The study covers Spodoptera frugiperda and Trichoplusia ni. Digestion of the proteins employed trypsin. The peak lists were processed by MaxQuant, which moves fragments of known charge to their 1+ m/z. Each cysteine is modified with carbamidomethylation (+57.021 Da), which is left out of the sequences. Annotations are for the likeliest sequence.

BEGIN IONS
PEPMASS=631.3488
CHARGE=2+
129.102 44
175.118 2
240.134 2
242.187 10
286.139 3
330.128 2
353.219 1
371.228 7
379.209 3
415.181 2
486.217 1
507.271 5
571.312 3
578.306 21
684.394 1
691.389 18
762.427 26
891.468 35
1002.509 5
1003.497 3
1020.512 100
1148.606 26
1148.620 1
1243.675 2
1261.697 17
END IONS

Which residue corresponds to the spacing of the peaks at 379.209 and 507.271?
Delta = 128.062; match: glutamine (Q) (residue mass 128.059).

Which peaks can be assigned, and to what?
175.12: y1 | 379.21: y3 | 507.27: y4 | 578.31: y5 | 691.39: y6 | 762.43: y7 | 891.47: y8 | 1020.51: y9 | 1148.61: y10 | 242.19: b2 | 371.23: b3 | 571.31: b5 | 684.39: b6 | 1002.51: y9-H2O | 353.22: b3-H2O | 1261.70: parent | 330.13: EEA internal

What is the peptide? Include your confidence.
LKEEAIAQGFR [99%]

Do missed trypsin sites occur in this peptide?
1 altogether: after K2.